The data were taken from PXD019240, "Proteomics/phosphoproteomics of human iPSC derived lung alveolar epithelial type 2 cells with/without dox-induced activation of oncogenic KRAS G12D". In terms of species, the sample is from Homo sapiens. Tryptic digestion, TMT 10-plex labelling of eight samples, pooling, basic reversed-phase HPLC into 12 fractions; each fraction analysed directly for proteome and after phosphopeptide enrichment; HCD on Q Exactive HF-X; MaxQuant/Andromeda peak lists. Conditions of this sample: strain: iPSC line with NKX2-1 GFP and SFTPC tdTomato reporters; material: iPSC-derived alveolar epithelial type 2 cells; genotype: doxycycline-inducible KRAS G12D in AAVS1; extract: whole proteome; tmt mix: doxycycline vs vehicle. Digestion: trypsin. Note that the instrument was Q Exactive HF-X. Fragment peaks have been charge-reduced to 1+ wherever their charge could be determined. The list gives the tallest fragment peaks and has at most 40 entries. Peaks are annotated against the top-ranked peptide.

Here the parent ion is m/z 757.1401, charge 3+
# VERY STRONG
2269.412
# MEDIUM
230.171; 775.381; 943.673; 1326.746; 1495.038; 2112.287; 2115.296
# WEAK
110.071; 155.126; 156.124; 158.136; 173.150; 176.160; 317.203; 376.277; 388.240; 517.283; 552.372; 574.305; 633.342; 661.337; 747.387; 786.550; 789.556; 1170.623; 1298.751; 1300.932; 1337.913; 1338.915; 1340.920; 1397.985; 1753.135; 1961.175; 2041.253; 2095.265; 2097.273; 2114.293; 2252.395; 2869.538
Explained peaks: 376.277: y1 +K[+229.1629], 943.673: y4 +PLK[+229.1629], 1300.932: y5 +K[+229.1629], 1397.985: y6 +P, 1495.038: y7 +P, 1753.135: y10 +GSN, 317.203: b1 +[+229.1629]-S, 388.240: b2 +A, 517.283: b3 +E, 574.305: b4 +G, 661.337: b5 +S, 775.381: b6 +N, 1326.746: b9 +PPK[+229.1629], 633.342: a5, 747.387: a6, 1298.751: a9, 2269.412: p, 552.372: int. PPK[+229.1629], 230.171: whole tag
Rank 1: [+229.1629]-SAEGSNPPK[+229.1629]PLK[+229.1629]K[+229.1629]
Estimated probability: 0.99
Mods: a TMT 6/10/11-plex tag on the N-terminus, a TMT 6/10/11-plex tag on K9, a TMT 6/10/11-plex tag on K12 and a TMT 6/10/11-plex tag on K13
Formula: C91[13C]16H181N21[15N]4O27
Calculated mass: 2268.3977 Da
Organism: Homo sapiens
Stretches of unproven order: P10-K12